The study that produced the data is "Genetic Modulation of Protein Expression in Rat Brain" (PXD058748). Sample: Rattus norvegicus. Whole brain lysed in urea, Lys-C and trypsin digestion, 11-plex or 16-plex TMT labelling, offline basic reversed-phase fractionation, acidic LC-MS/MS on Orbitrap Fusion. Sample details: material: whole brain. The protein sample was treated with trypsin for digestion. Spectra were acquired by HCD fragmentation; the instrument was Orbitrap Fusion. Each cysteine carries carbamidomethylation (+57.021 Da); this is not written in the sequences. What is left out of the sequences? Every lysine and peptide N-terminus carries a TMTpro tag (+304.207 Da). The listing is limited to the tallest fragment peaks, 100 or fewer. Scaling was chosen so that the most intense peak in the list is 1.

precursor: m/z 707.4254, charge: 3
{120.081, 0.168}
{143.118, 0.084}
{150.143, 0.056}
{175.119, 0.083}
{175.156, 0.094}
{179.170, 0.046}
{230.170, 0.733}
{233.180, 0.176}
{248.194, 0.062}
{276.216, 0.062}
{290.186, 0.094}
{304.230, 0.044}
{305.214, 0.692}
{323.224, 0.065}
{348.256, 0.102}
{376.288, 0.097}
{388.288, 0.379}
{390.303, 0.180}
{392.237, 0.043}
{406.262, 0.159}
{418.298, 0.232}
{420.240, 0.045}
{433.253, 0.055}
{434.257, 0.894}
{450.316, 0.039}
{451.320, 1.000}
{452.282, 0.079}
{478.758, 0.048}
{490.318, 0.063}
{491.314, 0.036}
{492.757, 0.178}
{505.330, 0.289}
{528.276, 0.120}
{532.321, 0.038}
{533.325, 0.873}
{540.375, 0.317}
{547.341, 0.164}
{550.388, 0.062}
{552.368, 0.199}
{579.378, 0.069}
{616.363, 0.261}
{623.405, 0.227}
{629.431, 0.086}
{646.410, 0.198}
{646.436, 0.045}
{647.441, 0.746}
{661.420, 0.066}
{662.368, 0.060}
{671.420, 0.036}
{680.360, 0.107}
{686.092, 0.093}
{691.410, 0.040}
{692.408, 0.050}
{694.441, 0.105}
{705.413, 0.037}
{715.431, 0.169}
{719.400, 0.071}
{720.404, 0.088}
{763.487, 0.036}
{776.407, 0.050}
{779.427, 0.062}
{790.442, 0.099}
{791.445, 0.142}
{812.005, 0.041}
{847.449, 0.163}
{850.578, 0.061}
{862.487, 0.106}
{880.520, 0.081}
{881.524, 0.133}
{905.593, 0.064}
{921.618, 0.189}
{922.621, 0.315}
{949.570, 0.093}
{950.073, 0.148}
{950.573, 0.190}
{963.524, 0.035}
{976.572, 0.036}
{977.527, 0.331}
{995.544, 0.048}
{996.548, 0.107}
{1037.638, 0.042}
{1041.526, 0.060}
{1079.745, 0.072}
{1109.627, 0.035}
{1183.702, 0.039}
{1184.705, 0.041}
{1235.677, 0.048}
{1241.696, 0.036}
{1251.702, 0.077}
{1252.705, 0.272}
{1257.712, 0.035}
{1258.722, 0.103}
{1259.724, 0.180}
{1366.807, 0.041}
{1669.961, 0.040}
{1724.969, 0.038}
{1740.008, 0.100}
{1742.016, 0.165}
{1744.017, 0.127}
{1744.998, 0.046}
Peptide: EVM[Oxidation]VFDKPVK (99%)
Mods: oxidation on M3
Chemical formula: C79[13C]21H165N15[15N]6O25S
Calculated mass: 2119.2533 Da
Precursor mass error: +0.5 ppm
Protein: Polyamine oxidase (Paox, A0A8I6AEP5)
Location: 292-301
Taxon: Rattus norvegicus
Stretches of unproven order: F5-D6
Assignments: 451.32 -> y1; 550.39 -> y2; 647.44 -> y3; 1079.75 -> y4; 540.38 -> y4++; 671.42 -> y6++; 434.26 -> b1; 533.33 -> b2; 680.36 -> b3; 779.43 -> b4; 1041.53 -> b6; 1669.96 -> b9; 629.43 -> y3-H2O; 616.36 -> b3-CH4SO; 715.43 -> b4-CH4SO; 977.53 -> b6-CH4SO; 406.26 -> a1; 505.33 -> a2; 686.09 -> prec-CH4SO+++; 120.08 -> Imm-F; 305.21 -> intact tag